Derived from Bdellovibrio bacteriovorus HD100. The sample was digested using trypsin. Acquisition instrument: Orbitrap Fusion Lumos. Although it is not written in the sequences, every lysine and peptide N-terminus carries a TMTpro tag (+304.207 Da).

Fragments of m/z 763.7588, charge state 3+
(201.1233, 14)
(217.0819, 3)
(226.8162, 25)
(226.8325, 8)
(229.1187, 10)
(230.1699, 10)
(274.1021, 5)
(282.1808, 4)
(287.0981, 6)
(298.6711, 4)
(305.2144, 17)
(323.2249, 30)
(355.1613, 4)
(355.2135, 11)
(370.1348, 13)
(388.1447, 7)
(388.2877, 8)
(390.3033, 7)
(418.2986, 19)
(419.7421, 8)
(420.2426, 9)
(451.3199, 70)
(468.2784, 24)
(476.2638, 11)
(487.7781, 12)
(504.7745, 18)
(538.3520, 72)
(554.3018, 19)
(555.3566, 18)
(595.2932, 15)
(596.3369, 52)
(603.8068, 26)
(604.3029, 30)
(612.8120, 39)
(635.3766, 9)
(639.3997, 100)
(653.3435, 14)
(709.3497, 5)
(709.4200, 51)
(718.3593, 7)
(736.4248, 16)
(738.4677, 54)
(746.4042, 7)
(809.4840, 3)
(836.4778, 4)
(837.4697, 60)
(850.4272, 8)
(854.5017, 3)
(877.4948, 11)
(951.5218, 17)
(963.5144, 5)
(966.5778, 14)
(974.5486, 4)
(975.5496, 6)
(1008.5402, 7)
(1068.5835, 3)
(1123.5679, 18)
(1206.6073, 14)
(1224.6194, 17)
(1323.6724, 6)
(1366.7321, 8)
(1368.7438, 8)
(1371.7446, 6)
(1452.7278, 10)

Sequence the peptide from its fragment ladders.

Precursor m/z = 763.7588, charge = 3+, neutral mass = 2288.255 Da.

y ions read from the C-terminal end; the starting point is water plus a proton (19.018):
y1 451.3199: +432.3021 = K(+304.21)
y2 538.3520: +87.0321 = S
y3 639.3997: +101.0477 = T
y4 738.4677: +99.0680 = V
y6 966.5778: +228.1101 = a mass that would fit D + L/I, or E + V, or M + P
Gap between the last y ion and the whole peptide (MH+): 1322.68 = a stretch of undetermined residues

Beginning at a proton (1.007), read the b ions from the N-terminus:
b1 468.2784: +467.2711 = Y with the terminal +304.21
b2 596.3369: +128.0585 = Q
b3 709.4200: +113.0831 = L/I
b5 951.5218: +242.1018 = a mass that would fit N + Q
b6 1008.5402: +57.0184 = G
b7 1123.5679: +115.0277 = D
b8 1224.6194: +101.0515 = T
b10 1452.7278: +228.1084 = a mass that would fit D + L/I, or E + V, or M + P

From b 1224.6194, y 966.5778 and the neutral mass: 99.07 = V
From b 1452.7278, y 966.5778 and the neutral mass: 129.04 = E
From b 1452.7278, y 738.4677 and the neutral mass: 99.07 = V

Result: YQL{242.1018}GDTVEVVTSK, incomplete where a mass is shown. Each L may be isoleucine.

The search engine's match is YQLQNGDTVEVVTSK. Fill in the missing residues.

QN weighs 242.102, for the gap of 242.1018.
The peptide's calculated mass is 2288.251 Da.

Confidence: secure
Peak assignments: 451.32: y1, 538.35: y2, 639.40: y3, 738.47: y4, 966.58: y6, 468.28: b1, 596.34: b2, 709.42: b3, 951.52: b5, 1008.54: b6, 1123.57: b7, 1224.62: b8, 1452.73: b10, 1206.61: b8-H2O, 201.12: internal TV, 217.08: internal DT, 229.12: internal VE, 274.10: internal GDT, 287.10: internal NGD, 388.14: internal NGDT, 305.21: cleaved tag